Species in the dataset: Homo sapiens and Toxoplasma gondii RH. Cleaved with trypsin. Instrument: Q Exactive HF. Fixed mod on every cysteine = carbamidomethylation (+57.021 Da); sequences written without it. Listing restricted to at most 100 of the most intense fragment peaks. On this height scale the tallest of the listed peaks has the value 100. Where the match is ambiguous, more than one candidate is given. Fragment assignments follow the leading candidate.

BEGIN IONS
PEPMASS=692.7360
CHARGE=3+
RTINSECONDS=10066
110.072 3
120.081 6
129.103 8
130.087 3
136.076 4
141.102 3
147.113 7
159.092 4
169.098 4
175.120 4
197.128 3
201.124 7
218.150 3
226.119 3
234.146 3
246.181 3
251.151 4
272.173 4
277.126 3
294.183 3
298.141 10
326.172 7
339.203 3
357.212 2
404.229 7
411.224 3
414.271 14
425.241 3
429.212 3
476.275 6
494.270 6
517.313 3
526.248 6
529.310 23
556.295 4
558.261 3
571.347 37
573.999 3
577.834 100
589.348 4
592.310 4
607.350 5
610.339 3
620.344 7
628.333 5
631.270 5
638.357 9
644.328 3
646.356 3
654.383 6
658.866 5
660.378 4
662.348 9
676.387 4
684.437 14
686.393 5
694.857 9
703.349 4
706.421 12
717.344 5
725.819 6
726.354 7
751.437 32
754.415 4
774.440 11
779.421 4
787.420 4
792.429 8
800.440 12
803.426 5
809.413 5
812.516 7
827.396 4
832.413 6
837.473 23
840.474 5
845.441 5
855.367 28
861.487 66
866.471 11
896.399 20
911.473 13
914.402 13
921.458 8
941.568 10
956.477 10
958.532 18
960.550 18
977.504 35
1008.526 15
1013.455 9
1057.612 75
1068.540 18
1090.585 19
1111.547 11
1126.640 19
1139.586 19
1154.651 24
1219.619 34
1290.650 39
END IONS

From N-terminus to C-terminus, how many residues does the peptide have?
It contains 18 residues.

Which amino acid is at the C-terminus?
Residue: lysine (K).

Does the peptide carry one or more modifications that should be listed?
Negative.

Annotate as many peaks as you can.
147.113 y1, 246.181 y2, 571.347 y5, 684.437 y6, 812.516 y7, 941.568 y8, 1126.640 y10, 573.999 y15^3+, 357.212 b3, 494.270 b4, 607.350 b5, 706.421 b6, 837.473 b7, 866.471 b15^2+, 129.103 y1-H2O, 130.087 y1-NH3, 226.119 b2-H2O, 339.203 b3-H2O, 589.348 b5-H2O, 110.072 H immonium

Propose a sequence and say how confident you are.
DKLHLVMINAEKLPEVVK - very high, 99%
Likely interfering peptide: DLPPVSGSIIWAK, charge 2, m/z 691.89; its peaks: 218.150 y2, 326.172 b3, 404.229 y3, 517.313 y4, 861.487 y8, 960.550 y9, 1154.651 y11